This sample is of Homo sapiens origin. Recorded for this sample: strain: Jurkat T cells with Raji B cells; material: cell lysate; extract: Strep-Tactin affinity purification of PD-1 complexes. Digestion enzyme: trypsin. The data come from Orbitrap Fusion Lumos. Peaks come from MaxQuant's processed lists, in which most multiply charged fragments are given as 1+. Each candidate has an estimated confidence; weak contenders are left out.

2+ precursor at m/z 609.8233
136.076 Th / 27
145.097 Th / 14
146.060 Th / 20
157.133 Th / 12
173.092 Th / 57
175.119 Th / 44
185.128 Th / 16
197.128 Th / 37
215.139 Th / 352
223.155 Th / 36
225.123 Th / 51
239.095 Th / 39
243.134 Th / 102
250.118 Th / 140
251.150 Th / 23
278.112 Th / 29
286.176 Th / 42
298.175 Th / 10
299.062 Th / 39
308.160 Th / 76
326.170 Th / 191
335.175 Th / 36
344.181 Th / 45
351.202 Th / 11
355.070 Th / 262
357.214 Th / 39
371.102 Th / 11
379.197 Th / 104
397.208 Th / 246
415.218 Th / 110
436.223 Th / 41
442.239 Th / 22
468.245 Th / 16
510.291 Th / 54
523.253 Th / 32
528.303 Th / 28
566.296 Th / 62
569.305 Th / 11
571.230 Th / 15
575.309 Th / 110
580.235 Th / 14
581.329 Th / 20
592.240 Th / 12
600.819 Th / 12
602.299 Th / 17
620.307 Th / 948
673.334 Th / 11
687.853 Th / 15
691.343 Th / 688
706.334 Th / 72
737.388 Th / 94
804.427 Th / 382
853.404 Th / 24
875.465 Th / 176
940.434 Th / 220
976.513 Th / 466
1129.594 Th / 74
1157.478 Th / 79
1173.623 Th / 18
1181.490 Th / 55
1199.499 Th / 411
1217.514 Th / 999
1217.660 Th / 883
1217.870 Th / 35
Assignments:
| m/z | ion |
|---|---|
| 335.175 | y2+ |
| 436.223 | y3+ |
| 523.253 | y4+ |
| 620.307 | y5+ |
| 691.343 | y6+ |
| 804.427 | y7+ |
| 875.465 | y8+ |
| 976.513 | y9+ |
| 243.134 | b2+ |
| 344.181 | b3+ |
| 415.218 | b4+ |
| 528.303 | b5+ |
| 602.299 | y5-H2O+ |
| 673.334 | y6-H2O+ |
| 225.123 | b2-H2O+ |
| 326.170 | b3-H2O+ |
| 397.208 | b4-H2O+ |
| 510.291 | b5-H2O+ |
| 581.329 | b6-H2O+ |
| 215.139 | a2+ |
| 600.819 | p-H2O++ |
| 145.097 | internal TA-CO |
| 157.133 | internal AL-CO |
| 173.092 | internal TA |
| 185.128 | internal AL |
| 286.176 | internal ITA |
| 357.214 | internal TALA |
Proposed peptide: EITALAPSTM(+57.02)K [0.70]
Measured neutral mass: 1217.632 Da